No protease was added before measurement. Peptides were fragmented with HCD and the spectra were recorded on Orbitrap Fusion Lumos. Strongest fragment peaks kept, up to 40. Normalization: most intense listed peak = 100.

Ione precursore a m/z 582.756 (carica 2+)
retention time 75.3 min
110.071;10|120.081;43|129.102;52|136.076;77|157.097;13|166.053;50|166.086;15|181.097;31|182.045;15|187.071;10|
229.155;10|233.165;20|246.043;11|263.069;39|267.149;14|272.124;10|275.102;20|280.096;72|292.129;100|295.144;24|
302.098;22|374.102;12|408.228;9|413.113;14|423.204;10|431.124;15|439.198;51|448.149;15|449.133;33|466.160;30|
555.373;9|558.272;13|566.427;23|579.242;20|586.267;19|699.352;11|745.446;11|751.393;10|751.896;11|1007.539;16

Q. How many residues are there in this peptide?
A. 9 residues.

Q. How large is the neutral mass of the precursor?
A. That works out to 1163.497 Da: (m/z − 1.00728) × 2.

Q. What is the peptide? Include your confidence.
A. YQFFIGENM(ox) (0.99)

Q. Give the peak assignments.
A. Imm-F (120.081); Imm-Y (136.076); y_1 (166.053); internal-GE (187.071); y_2-NH3 (263.069); internal-FF-CO (267.149); b_2-NH3 (275.102); y_2 (280.096); b_2 (292.129); internal-FF (295.144); internal-FFI (408.228); internal-QFF (423.204); b_3 (439.198); y_4-H2O (448.149); y_4-NH3 (449.133); y_4 (466.160); a_4 (558.272); y_5 (579.242); b_4 (586.267); b_5 (699.352)

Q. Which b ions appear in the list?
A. b2, b3, b4 and b5.

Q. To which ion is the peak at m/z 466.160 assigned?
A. You are looking at y_4 at m/z 466.160, which corresponds to the last 4 residues (GENM), charge 1+.

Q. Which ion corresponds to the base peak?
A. The annotation at m/z 292.129 is b_2, which stands for the first 2 residues (YQ), charge 1+.